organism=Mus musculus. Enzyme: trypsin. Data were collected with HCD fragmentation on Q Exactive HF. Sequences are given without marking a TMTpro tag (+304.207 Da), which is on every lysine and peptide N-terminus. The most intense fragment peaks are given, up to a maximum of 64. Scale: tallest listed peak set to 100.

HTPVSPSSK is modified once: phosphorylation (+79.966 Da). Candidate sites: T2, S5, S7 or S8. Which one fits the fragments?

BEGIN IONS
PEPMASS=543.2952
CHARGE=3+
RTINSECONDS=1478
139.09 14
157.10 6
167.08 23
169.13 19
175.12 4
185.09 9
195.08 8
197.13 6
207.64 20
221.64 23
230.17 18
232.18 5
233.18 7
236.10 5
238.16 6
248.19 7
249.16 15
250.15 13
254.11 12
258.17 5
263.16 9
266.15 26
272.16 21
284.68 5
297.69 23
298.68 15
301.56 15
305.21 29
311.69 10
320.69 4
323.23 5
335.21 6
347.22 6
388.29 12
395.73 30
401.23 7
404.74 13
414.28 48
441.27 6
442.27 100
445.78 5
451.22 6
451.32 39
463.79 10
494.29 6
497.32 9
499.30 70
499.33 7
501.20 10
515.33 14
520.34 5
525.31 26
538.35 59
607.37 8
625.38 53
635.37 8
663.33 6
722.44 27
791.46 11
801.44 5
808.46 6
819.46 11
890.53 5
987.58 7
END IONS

Judged by y3 at 625.38 and y4 at 722.44, the fit is to S5 and not to S7. A fit to b2²⁺ at 272.16 and b3²⁺ at 320.69 is obtained with S5 and not with T2. The assignment to S5 agrees with y2 at 538.35, y3 at 625.38 and y4 at 722.44, while the assignment to S8 does not. The location is S5: HTPVS(ph)PSSK.

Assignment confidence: 0.98
Peaks accounted for: int(PS-CO) = 157.10, int(PS-H2O) = 167.08, int(PV-CO) = 169.13, int(PS) = 185.09, int(PV) = 197.13, b1²⁺ = 221.64, b2-H2O²⁺ = 263.16, b2²⁺ = 272.16, whole tag = 305.21, b3-H2O²⁺ = 311.69, b3²⁺ = 320.69, b5-H3PO4²⁺ = 404.74, a1 = 414.28, b1 = 442.27, y1 = 451.32, y7-H3PO4²⁺ = 494.29, a2 = 515.33, y2-H2O = 520.34, b2-H2O = 525.31, y2 = 538.35, y3-H2O = 607.37, y3 = 625.38, y4 = 722.44, y5-H3PO4 = 791.46, b5-H3PO4 = 808.46, y6-H3PO4 = 890.53, y7-H3PO4 = 987.58